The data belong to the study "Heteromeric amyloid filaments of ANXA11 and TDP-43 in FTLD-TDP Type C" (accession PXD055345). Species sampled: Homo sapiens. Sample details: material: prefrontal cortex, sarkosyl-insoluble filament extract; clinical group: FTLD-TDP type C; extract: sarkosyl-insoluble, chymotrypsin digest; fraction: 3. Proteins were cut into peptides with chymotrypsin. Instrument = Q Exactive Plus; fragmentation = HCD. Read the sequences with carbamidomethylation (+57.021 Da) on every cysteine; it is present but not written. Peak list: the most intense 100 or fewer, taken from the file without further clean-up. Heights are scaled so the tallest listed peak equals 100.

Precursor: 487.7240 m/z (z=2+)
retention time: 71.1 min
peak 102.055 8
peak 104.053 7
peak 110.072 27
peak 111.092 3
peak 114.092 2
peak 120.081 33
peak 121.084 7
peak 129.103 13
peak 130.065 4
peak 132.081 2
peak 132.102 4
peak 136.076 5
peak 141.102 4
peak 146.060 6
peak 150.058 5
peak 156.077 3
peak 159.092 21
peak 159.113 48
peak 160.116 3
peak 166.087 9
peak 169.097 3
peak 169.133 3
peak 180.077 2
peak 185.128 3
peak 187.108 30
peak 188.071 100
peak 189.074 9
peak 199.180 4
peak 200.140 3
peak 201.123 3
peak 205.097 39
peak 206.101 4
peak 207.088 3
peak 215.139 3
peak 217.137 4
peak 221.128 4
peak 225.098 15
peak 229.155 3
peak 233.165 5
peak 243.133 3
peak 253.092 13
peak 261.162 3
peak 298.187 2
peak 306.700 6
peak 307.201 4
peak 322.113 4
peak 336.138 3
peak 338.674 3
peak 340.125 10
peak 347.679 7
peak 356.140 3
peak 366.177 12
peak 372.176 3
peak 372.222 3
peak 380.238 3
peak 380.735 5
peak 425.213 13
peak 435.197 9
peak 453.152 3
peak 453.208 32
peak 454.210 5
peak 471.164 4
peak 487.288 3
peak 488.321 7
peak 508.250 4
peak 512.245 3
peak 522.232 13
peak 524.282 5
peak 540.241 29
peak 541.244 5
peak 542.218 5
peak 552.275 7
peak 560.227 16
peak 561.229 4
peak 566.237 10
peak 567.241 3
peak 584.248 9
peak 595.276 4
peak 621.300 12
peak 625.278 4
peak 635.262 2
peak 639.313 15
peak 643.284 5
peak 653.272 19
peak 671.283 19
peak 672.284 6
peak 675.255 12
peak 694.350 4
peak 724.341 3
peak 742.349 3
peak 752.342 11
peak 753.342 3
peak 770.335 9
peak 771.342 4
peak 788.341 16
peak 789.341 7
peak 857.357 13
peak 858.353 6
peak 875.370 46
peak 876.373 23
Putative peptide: VSLDHSMW
Est. probability: 0.99
Mods: none
Elemental formula: C43H63N11O13S
Share of listed intensity explained: 47%
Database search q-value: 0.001
Protein match: Acyl-coenzyme A thioesterase 8 (ACOT8, O14734)
Precursor neutral mass: 973.433 Da
Peptide ends: one end was not made by the enzyme
Marked peaks: 104.053 imm(M), 110.072 imm(H), 159.092 imm(W), 159.113 a2, 160.116 a2 M+1, 169.097 b2-H2O, 187.108 b2, 205.097 y1, 206.101 y1 M+1, 322.113 internal DHS-H2O, 336.138 y2, 340.125 internal DHS, 356.140 internal HSM, 366.177 internal LDH, 453.208 internal SLDH, 454.210 internal SLDH M+1, 471.164 internal DHSM, 524.282 a5, 542.218 y4-H2O, 552.275 b5, 560.227 y4, 561.229 y4 M+1, 621.300 b6-H2O, 639.313 b6, 675.255 y5, 752.342 b7-H2O, 753.342 b7-H2O M+1, 788.341 y6, 789.341 y6 M+1, 857.357 y7-H2O, 858.353 y7-H2O M+1, 875.370 y7, 876.373 y7 M+1